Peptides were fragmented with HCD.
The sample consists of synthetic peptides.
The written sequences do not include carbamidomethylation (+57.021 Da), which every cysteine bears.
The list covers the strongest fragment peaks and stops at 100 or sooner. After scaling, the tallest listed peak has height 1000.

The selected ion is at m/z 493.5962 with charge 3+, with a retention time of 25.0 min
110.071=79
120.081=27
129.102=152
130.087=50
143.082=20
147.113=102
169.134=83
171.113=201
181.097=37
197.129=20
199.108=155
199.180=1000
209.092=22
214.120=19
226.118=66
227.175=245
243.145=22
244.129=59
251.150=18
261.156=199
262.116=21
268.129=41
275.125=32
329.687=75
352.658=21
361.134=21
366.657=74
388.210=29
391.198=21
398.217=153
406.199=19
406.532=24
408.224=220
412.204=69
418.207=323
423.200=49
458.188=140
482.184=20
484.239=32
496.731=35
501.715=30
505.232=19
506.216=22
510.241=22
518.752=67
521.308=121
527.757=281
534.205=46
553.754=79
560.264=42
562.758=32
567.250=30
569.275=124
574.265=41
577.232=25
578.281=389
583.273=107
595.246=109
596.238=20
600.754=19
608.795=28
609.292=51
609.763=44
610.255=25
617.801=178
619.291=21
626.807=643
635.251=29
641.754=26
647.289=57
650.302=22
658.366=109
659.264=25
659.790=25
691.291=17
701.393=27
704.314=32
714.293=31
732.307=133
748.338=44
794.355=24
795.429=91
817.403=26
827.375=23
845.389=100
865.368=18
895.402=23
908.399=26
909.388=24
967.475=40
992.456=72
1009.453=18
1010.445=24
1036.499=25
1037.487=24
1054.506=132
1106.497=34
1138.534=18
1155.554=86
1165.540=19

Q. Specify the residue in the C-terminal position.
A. K, lysine.

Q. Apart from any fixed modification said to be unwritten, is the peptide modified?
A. No reportable modification.

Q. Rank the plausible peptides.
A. IIPTSGDHHIFNK (high, 99%)

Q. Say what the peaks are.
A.
immonium H 110.071
immonium F 120.081
y(1)-H2O 129.102
y(1)-NH3 130.087
y(1) 147.113
internal-PT-CO 171.113
internal-PT-H2O 181.097
internal-PT 199.108
a(2) 199.180
b(2) 227.175
y(2)-H2O 243.145
y(2)-NH3 244.129
internal-HI 251.150
y(2) 261.156
internal-HH 275.125
y(5)++ 329.687
internal-TSGD 361.134
internal-HHI 388.210
y(3)-NH3 391.198
y(6)++ 398.217
y(3) 408.224
y(11)+++ 418.207
internal-PTSGD 458.188
y(8)++ 484.239
y(9)-H2O++ 518.752
y(4) 521.308
y(9)++ 527.757
y(10)-H2O++ 569.275
y(10)++ 578.281
internal-PTSGDH 595.246
y(11)-H2O++ 617.801
y(11)++ 626.807
y(5) 658.366
y(6) 795.429
y(8) 967.475
y(9)-H2O 1036.499
y(9)-NH3 1037.487
y(9) 1054.506
y(10)-NH3 1138.534
y(10) 1155.554